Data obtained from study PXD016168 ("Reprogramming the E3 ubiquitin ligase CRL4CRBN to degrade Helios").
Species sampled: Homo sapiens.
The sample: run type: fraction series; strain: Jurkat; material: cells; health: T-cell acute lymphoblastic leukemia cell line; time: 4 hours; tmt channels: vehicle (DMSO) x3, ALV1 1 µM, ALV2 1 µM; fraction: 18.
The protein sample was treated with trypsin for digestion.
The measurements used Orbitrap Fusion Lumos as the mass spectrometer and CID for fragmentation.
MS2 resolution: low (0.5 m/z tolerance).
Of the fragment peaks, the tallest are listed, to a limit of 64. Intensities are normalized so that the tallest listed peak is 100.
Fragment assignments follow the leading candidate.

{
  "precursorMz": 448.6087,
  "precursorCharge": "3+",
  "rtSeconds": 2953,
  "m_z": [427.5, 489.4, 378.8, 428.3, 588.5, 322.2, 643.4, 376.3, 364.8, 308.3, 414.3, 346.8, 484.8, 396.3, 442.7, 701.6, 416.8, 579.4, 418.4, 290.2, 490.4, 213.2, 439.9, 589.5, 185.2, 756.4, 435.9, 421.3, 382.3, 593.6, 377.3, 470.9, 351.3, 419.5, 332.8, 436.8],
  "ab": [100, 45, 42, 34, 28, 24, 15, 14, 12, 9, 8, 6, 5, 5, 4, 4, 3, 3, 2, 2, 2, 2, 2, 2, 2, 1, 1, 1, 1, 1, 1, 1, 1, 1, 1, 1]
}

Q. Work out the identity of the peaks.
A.
376.3 y1 +K[TMT6plex]
489.4 y2 +L
588.5 y3 +V
701.6 y4 +L
643.4 b3 +[TMT6plex]-M[Oxidation]EH
322.2 b3^2
756.4 b4 +L
378.8 b4^2
442.7 p-H2O^3
490.4 y2 M+1
589.5 y3 M+1

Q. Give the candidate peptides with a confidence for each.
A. [TMT6plex]-M[Oxidation]EHLVLK[TMT6plex] (0.99)